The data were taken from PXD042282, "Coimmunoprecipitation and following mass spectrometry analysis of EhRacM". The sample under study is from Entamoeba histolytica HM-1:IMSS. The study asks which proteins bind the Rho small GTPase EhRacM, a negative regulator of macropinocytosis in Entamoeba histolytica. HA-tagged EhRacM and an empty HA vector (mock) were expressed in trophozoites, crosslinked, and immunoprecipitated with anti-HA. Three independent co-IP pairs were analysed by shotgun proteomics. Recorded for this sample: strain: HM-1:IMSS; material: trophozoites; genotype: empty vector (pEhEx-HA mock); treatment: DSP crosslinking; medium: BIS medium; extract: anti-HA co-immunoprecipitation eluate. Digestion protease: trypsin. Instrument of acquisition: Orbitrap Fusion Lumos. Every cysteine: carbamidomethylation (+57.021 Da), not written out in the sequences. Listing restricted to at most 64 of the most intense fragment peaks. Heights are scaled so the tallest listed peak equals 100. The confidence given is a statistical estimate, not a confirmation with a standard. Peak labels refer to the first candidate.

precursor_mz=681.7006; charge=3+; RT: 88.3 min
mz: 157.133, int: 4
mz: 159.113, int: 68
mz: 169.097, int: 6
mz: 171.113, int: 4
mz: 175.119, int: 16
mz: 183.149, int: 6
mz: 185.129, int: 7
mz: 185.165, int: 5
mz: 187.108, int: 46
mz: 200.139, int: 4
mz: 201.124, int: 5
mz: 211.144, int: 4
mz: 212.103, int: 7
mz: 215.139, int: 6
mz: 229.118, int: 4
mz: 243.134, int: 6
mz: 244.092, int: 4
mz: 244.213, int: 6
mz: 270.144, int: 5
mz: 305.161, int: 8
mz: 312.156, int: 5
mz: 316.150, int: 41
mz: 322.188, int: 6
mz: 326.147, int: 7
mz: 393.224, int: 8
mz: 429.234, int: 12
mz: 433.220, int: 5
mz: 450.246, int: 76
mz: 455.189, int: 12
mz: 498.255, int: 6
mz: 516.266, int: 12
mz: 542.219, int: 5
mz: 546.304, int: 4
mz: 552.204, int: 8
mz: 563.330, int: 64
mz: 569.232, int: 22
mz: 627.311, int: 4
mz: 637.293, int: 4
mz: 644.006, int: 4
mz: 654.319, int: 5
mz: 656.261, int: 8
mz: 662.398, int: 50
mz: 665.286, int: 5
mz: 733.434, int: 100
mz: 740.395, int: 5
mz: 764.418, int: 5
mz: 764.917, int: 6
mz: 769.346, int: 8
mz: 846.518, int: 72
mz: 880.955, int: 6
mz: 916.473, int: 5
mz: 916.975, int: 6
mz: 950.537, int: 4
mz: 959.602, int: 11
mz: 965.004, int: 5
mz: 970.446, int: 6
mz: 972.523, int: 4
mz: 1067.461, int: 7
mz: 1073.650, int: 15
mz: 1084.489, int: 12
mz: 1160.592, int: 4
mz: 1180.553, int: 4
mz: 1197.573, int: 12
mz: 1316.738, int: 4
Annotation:
m/z 157.133: int. LA-CO
m/z 159.113: a2
m/z 169.097: b2-H2O
m/z 171.113: int. AV
m/z 175.119: y1
m/z 185.129: int. LA
m/z 187.108: b2
m/z 201.124: int. LS
m/z 212.103: int. PN
m/z 215.139: int. EL-CO
m/z 229.118: int. VE
m/z 243.134: int. EL
m/z 244.092: int. NE
m/z 305.161: y2-NH3
m/z 316.150: b3
m/z 322.188: y2
m/z 326.147: int. PNN
m/z 393.224: y3
m/z 429.234: b4
m/z 433.220: y4-NH3
m/z 450.246: y4
m/z 455.189: int. PNNE
m/z 498.255: b5-H2O
m/z 516.266: b5
m/z 546.304: y5-NH3
m/z 563.330: y5
m/z 569.232: int. PNNEN
m/z 662.398: y6
m/z 733.434: y7
m/z 764.418: y14(2+)
m/z 764.917: y14(2+) M+1
m/z 846.518: y8
m/z 959.602: y9
m/z 970.446: b9
m/z 1067.461: b10-NH3
m/z 1073.650: y10
m/z 1084.489: b10
m/z 1180.553: b11-NH3
m/z 1197.573: b11
m/z 1316.738: y12
Matches:
1. SVELSPNNENILAVIGAFR | 0.99
Molecular formula: C90H147N25O29
Monoisotopic mass: 2042.0797 Da
Intensity explained: 86%
Backbone bonds with an ion: 15 of 18
Observed mass: 2042.080 Da
Order not fixed by the main ion series: S1-V2, P6-N7, N8-E9